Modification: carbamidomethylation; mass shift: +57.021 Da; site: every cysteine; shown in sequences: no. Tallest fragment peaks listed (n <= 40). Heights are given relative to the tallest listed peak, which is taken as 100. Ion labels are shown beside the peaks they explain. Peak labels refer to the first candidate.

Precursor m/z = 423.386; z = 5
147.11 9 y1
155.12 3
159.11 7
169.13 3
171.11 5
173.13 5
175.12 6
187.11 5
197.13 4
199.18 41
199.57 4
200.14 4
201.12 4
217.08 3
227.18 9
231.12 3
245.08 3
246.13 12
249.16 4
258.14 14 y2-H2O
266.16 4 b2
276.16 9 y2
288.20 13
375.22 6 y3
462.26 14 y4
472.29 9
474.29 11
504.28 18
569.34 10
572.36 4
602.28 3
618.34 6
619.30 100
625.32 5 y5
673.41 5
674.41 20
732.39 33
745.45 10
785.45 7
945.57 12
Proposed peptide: KHHMMGETDEEYYSVEK (strong)
PTMs: none | Monoisotopic mass: 2111.8928 Da | Intensity explained: 13% | Cleavages seen: 6 of 16 | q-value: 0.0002

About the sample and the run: Species sampled: Schistosoma mansoni. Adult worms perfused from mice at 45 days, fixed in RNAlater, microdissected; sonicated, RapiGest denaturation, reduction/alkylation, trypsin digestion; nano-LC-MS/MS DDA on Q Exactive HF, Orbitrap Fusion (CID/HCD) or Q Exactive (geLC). Conditions of this sample: material: esophageal fragment; time: adult, 45 days after mouse infection. The peptides result from digestion with trypsin.